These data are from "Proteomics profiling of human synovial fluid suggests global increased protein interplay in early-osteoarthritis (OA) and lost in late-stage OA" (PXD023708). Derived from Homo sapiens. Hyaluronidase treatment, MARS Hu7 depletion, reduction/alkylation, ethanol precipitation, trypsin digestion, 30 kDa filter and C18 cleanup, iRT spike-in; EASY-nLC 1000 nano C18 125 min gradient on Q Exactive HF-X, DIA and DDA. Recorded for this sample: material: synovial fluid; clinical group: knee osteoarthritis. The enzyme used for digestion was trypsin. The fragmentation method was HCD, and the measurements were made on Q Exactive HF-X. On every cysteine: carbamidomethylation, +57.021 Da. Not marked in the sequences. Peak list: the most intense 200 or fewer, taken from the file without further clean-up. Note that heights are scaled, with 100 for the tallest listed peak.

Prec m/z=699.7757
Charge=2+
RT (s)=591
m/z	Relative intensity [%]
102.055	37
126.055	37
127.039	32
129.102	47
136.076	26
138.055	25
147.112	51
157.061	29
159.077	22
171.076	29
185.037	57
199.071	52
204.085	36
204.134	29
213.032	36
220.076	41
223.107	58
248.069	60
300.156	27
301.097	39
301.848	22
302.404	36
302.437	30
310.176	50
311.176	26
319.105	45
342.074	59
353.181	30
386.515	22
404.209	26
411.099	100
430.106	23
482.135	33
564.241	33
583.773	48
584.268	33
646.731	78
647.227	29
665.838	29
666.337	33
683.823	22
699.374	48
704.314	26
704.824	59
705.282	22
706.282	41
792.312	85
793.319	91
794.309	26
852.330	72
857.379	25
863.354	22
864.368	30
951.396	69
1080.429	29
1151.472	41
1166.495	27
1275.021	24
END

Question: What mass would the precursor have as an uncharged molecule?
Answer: Applying (m/z − 1.00728) × 2 yields 1397.537 Da.

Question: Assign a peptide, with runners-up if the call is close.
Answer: {"CSAEVCQCAEGK": "secure, 99%"}

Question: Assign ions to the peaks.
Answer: 852.330 y7+, 951.396 y8+, 248.069 b2+, 147.112 y1+, 129.102 y1-H2O+, 319.105 b3+, 1151.472 y10+, 220.076 a2+, 301.097 b3-H2O+, 102.055 Imm-E, 564.241 y5+, 1080.429 y9+, 204.134 y2+, 300.156 AEV internal, 404.209 y4+

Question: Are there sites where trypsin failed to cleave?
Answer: No missed cleavages.

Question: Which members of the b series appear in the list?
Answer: b2 and b3.

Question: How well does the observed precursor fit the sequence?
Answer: The calculated m/z comes out at 699.7760, for an error of -0.4 ppm.

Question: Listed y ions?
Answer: y1, y2, y4, y5, y7, y8, y9 and y10.